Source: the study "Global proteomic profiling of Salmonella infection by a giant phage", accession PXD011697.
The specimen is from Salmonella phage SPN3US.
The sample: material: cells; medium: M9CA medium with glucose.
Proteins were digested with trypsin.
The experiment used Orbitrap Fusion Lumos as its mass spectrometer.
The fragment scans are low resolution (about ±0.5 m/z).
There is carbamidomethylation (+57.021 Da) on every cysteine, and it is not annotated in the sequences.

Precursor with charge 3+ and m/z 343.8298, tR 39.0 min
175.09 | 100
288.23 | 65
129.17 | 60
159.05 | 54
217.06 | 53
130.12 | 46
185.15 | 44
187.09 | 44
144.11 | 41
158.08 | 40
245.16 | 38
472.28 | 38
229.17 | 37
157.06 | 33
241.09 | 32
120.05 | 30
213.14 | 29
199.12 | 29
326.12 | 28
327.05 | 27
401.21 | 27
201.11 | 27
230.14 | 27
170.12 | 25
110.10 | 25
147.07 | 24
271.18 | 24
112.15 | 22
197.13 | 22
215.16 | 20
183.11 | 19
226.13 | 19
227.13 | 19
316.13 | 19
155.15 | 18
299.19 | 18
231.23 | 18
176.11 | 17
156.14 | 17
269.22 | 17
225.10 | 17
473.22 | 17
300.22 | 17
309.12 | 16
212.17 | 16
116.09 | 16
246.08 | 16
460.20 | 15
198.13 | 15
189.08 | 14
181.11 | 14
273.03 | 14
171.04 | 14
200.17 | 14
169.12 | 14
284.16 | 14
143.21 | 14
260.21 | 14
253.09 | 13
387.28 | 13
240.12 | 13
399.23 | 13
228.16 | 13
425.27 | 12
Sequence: DTWSDHIR
Posterior probability: 0.75
Marked peaks:
175.09 → y1
288.23 → y2
425.27 → y3
217.06 → b2
157.06 → y1-H2O
189.08 → a2
110.10 → immonium H
159.05 → immonium W